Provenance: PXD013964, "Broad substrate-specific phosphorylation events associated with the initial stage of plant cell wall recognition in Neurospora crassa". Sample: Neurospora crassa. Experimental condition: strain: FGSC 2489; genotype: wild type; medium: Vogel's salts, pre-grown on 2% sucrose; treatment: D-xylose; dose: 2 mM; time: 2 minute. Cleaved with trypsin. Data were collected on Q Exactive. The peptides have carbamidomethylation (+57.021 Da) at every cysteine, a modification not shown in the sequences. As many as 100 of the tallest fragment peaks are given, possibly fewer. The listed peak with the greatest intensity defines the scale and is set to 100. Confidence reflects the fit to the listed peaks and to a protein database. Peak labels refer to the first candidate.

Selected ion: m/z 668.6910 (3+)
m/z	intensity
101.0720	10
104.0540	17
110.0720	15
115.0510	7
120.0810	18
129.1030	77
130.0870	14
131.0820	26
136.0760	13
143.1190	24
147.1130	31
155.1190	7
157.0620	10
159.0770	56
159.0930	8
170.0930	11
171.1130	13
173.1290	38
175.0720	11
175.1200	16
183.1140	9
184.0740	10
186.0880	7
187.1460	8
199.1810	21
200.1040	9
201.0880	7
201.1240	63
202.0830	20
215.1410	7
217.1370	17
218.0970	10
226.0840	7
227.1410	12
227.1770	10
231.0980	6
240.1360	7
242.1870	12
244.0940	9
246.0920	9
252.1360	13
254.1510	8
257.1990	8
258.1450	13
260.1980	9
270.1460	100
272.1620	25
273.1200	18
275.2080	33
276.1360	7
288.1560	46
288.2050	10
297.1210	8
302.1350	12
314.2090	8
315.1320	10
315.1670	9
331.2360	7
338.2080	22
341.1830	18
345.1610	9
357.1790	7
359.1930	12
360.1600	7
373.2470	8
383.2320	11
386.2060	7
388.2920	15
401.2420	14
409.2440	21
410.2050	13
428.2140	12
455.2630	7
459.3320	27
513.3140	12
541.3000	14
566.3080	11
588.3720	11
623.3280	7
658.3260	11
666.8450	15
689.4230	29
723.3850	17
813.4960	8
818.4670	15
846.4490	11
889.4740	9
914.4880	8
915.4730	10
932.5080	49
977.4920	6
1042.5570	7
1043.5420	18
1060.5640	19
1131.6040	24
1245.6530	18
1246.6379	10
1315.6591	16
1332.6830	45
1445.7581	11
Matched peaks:
mz,ion
147.1130,y1 +K
275.2080,y2 +K
388.2920,y3 +L
459.3320,y4 +A
588.3720,y5 +E
689.4230,y6 +T
818.4670,y7 +E
932.5080,y8 +N
1060.5640,y9 +Q
1131.6040,y10 +A
566.3080,y10^2
1245.6530,y11 +N
623.3280,y11^2
1332.6830,y12 +S
666.8450,y12^2
1445.7581,y13 +I
723.3850,y13^2
159.0770,b2 +TG
272.1620,b3 +I
359.1930,b4 +S
1315.6591,b13
129.1030,y1-18
130.0870,y1-17
257.1990,y2-18
914.4880,y8-18
915.4730,y8-17
1042.5570,y9-18
1043.5420,y9-17
658.3260,y12-17^2
254.1510,b3-18
341.1830,b4-18
428.2140,b5-18
541.3000,b6-18
131.0820,a2
240.1360,int GIS-18
258.1450,int GIS
270.1460,int ISS-18
273.1200,int SNA
288.1560,int ISS
302.1350,int TEA
314.2090,int SII
315.1670,int ISN
386.2060,int ISNA
401.2420,int ISSI
101.0720,immonium Q
Putative peptide: TGISSIISNAQNETEALKK
Assignment confidence: 0.99
Lower-ranked matches: none in contention
PTMs: none
Monoisotopic mass: 2003.0535 Da
Mass error: -1.2 ppm
Bond coverage: 16 of 18
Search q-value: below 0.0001
Source protein: DUF1687-domain-containing protein (NCU02595, Q7SG25)
Location: 76-94
Taxon: Neurospora crassa
Residues the ladder does not order: T1-G2, S5-I6